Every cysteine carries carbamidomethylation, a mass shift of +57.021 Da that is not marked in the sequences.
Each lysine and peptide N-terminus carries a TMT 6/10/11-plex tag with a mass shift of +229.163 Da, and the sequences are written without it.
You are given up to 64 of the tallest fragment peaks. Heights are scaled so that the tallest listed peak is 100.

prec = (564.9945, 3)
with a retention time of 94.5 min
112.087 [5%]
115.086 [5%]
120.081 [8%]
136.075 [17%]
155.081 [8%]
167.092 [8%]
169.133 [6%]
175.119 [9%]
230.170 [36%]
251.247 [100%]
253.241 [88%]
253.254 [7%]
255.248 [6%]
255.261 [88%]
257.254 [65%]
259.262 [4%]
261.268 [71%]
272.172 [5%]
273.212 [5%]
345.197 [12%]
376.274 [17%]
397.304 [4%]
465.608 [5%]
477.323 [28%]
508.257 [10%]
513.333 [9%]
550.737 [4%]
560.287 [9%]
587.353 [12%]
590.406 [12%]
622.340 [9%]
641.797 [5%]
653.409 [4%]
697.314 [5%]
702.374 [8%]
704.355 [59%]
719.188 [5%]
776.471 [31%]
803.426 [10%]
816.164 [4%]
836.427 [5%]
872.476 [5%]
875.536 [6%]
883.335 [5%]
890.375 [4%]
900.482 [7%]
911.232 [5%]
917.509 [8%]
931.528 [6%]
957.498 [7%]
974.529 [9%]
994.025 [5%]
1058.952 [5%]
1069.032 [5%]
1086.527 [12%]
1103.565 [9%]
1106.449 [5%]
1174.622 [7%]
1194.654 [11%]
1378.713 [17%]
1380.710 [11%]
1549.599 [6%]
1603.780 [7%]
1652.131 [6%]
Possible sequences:
  DYRGPVGELTK, confident, 99%
Elemental formula: C70[13C]8H127N17[15N]2O22 | Error: +0.3 ppm | Matched intensity: 29% | Cleavages seen: 8 of 10 | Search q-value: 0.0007 | From protein: Uncharacterized protein (MGAL_10B021404, A0A8B6H4Z9) | Organism: Mytilus galloprovincialis
Ions assigned:
112.087  immonium R-NH3
136.075  immonium Y
230.170  cleaved tag
345.197  b1
376.274  y1
477.323  y2
508.257  b2
590.406  y3
704.355  b4-NH3
776.471  y5
875.536  y6
900.482  b6-NH3
917.509  b6
957.498  b7-NH3
974.529  b7
1086.527  b8-NH3
1103.565  b8

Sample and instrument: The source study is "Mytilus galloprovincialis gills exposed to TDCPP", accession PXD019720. Material from Mytilus galloprovincialis was analysed. The sample: run type: fraction series; material: gills; mixed conditions: control, solvent control (acetone) and TDCPP 10 µg/L at 7 and 28 days; extract: high pH reversed-phase peptide fraction; fraction: fraction 4. Proteins were proteolysed with trypsin. What were the spectra measured on? LTQ Orbitrap Elite.